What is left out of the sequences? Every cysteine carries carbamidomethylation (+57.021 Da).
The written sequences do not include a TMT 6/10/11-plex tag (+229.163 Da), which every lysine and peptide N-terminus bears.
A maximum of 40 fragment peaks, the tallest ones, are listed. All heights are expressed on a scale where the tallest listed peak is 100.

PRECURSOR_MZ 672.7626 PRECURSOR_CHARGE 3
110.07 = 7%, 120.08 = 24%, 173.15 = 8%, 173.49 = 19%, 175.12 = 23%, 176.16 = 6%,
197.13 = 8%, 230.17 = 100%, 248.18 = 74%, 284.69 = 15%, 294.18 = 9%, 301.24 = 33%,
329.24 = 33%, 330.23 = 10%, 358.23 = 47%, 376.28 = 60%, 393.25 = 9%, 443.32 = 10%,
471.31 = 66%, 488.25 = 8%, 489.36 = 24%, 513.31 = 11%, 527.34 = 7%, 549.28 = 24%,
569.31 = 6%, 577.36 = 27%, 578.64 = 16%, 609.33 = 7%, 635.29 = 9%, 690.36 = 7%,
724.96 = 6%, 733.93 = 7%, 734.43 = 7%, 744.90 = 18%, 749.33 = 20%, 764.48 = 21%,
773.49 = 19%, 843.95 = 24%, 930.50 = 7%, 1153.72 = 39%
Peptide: QLPPVVPVSKPGALR (confidence 99%)
PTMs: only the fixed ones; Chemical formula: C88[13C]8H164N22[15N]2O22; Monoisotopic mass: 2015.2661 Da
Peak identities: 175.12 is y1 | 230.17 is whole tag | 294.18 is PPV internal | 330.23 is a1 | 358.23 is b1 | 393.25 is PPVV internal | 443.32 is a2 | 471.31 is b2 | 513.31 is y5 | 577.36 is y9^2+ | 724.96 is y12^2+ | 764.48 is b5 | 773.49 is y13^2+ | 1153.72 is y9

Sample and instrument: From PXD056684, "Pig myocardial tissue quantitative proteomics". The sample was prepared from Sus scrofa domesticus. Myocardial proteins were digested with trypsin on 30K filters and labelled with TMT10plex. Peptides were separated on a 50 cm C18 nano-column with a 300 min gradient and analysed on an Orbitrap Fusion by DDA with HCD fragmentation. Experimental condition: strain: Large White; material: myocardial tissue. The proteins were cleaved with trypsin. Fragmentation was carried out by HCD, with Orbitrap Fusion as the instrument.